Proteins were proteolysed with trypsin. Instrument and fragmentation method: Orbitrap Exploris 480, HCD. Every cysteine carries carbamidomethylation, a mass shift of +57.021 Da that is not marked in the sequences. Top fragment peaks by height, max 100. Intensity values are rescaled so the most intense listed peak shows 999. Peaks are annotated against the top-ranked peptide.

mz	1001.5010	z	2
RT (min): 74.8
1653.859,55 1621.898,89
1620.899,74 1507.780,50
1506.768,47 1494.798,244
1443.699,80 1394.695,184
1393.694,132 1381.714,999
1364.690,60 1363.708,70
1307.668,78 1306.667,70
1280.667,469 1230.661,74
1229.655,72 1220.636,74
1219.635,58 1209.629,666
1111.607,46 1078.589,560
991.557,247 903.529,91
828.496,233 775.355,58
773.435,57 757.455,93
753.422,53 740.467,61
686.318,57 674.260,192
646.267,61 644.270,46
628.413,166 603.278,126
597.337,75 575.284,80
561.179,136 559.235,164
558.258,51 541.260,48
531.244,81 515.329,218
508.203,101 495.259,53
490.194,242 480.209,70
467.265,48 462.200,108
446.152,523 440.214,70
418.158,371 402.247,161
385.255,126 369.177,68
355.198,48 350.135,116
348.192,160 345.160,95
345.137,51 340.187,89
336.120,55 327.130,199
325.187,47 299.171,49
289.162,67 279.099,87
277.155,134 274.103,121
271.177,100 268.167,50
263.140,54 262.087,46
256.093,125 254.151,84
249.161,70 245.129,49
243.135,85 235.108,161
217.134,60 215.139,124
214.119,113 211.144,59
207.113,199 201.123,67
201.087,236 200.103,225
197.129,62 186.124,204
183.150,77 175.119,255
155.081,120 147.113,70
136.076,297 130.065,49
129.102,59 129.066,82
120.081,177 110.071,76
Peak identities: 175.119 = y1+; 289.162 = y2+; 402.247 = y3+; 515.329 = y4+; 628.413 = y5+; 757.455 = y6+; 828.496 = y7+; 991.557 = y8+; 1078.589 = y9+; 1209.629 = y10+; 1280.667 = y11+; 1381.714 = y12+; 1494.798 = y13+; 235.108 = b2+; 350.135 = b3+; 508.203 = b5+; 1363.708 = y12-H2O+; 1364.690 = y12-NH3+; 490.194 = b5-H2O+; 603.278 = b6-H2O+; 775.355 = b8-H2O+; 207.113 = a2+; 480.209 = a5+; 197.129 = internal-TI-H2O; 201.087 = internal-AE; 215.139 = internal-TI; 243.135 = internal-EI; 256.093 = internal-DGT-H2O; 274.103 = internal-DGT; 279.099 = internal-YD; 336.120 = internal-YDG; 136.076 = immonium Y
Proposed sequence: AYDGTITAMSYAEILLNR
Reliability: 99%
Formula: C88H140N22O29S
Calculated monoisotopic mass: 2000.9877 Da
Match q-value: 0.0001
Neutral mass: 2000.987 Da
Likely interfering peptide: YLAFLSSGGSDYPIELLR, charge 2, m/z 1001.02; its peaks: 277.155 = b2+; 348.192 = b3+; 495.259 = b4+; 740.467 = y6+; 903.529 = y7+; 1219.635 = y11+; 1306.667 = y12+; 1393.694 = y13+